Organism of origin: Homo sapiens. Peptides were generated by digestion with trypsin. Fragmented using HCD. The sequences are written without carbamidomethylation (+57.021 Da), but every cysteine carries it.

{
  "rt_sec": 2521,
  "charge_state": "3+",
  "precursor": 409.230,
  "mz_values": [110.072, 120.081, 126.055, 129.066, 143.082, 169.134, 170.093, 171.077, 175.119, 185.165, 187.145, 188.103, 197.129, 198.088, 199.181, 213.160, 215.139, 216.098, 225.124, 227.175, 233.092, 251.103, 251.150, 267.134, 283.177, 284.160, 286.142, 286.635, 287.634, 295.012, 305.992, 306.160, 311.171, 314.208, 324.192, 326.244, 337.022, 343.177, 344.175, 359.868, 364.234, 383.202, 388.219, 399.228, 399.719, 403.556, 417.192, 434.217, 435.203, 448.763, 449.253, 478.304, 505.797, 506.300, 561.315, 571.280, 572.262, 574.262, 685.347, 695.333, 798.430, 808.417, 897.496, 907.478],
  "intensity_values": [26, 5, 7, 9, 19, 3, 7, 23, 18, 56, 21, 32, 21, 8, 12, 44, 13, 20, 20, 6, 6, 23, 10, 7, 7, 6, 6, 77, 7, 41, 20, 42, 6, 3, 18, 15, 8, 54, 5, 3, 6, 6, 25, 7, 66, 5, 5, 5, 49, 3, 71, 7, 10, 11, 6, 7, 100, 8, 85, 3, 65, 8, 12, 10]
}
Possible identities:
* NTLVLLHQ(deam)MR, 99%
Modified residues: deamidation on Q8
Calculated monoisotopic mass: 1224.6649 Da
Intensity explained: 74%
Protein match: Interferon omega-1 (IFNW1, P05000)
Position in protein: 36-45
Protein's organism: Homo sapiens
Precursor neutral mass: 1224.668 Da
Assignments:
imm H	110.072
y1	175.119
internal LV-CO	185.165
internal TL-CO	187.145
a2	188.103
internal TL-H2O	197.129
b2-H2O	198.088
internal LL-CO	199.181
internal LV	213.160
internal TL	215.139
b2	216.098
internal LL	227.175
internal LH	251.150
y4^2	286.635
y2	306.160
b3-H2O	311.171
internal TLV	314.208
internal LVL	326.244
y5^2	343.177
internal LLH	364.234
y6^2	399.719
precursor-NH3^3	403.556
y3-H2O	417.192
y3	435.203
y7^2	449.253
y8^2	505.797
y8^2 13C	506.300
y4	572.262
y5	685.347
y6	798.430
y7	897.496